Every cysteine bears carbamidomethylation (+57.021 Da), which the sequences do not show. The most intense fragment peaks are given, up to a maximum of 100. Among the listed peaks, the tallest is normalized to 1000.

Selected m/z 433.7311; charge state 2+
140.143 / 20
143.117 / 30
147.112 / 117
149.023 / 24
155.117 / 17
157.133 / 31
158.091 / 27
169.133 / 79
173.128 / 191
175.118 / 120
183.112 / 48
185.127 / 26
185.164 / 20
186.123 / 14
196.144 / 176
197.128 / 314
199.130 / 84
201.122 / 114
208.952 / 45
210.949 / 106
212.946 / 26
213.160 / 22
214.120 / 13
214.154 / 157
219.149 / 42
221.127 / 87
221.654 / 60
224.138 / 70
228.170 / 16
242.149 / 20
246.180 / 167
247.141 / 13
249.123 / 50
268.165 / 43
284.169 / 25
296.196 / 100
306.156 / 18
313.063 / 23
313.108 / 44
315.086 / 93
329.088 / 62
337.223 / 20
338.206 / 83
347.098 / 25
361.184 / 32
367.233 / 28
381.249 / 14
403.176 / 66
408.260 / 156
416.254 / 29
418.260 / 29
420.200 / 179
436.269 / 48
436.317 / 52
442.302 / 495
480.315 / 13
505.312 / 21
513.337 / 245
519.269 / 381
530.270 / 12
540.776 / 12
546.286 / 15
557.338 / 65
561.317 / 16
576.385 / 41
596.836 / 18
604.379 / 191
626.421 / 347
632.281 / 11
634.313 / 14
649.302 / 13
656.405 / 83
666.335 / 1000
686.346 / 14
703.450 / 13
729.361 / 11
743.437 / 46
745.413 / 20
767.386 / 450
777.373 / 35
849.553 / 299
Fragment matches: y(1) 175.118; y(2) 306.156; y(3) 420.200; y(4) 519.269; y(5) 666.335; y(6) 767.386; b(2) 201.122; y(1)-NH3 158.091; y(3)-NH3 403.176; b(2)-H2O 183.112; a(2) 173.128; int FVN 361.184
Sequence: VTFVNMR 99%
Modifications: none
Theoretical neutral mass: 865.4480 Da
Share of listed intensity explained: 36%
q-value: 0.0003
Species: Homo sapiens
Neutral mass: 865.448 Da

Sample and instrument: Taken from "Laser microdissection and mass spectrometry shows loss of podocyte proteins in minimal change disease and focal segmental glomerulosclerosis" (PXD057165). The analysed material came from Homo sapiens. Observational proteomic study comparing podocyte proteins in laser-microdissected glomeruli from kidney biopsies of adults with minimal change disease and primary focal segmental glomerulosclerosis against membranous nephropathy (proteinuric control) and time-zero kidney transplant biopsies (nonproteinuric control). Each case was processed and analysed separately by label-free LC-MS/MS. Experimental condition: material: kidney glomeruli (laser-microdissected, FFPE biopsy); clinical group: control (time zero kidney transplant). Protease for the digest: trypsin. Instrument of acquisition: Q Exactive.